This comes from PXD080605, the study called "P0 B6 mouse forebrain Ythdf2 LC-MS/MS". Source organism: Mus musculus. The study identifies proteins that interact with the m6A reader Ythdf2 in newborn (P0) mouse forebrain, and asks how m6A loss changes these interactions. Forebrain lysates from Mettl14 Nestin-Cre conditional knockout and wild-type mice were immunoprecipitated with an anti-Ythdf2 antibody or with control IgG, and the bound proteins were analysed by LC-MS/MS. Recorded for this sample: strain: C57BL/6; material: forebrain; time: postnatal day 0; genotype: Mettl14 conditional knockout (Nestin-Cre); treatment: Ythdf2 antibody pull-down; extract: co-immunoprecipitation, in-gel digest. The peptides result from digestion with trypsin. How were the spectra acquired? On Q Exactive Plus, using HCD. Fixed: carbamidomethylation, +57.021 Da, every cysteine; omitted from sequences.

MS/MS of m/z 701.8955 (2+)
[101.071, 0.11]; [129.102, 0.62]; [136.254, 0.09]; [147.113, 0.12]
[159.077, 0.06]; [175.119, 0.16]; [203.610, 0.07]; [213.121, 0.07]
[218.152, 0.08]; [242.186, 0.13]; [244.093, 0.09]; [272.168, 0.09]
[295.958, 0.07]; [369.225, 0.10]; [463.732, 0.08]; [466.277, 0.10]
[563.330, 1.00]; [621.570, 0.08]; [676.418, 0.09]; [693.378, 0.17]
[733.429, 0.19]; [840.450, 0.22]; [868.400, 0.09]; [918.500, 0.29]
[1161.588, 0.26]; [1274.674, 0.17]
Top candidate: KLNEGQGLPPPPR (confident)
Chemical formula: C62H103N19O18
Theoretical neutral mass: 1401.7728 Da
Precursor mass error: +2.6 ppm
Protein match: Scaffold attachment factor B2 (Safb2, Q80YR5)
Residues: 871-883
Order not fixed by the main ion series: N3-E4, G5-Q6
Ion assignments:
101.071 → immonium Q
175.119 → y1+
242.186 → b2+
244.093 → internal NE
272.168 → y2+
369.225 → y3+
466.277 → y4+
563.330 → y5+
676.418 → y6+
693.378 → parent-NH3++
733.429 → y7+
840.450 → b8+
918.500 → y9+
1161.588 → y11+
1274.674 → y12+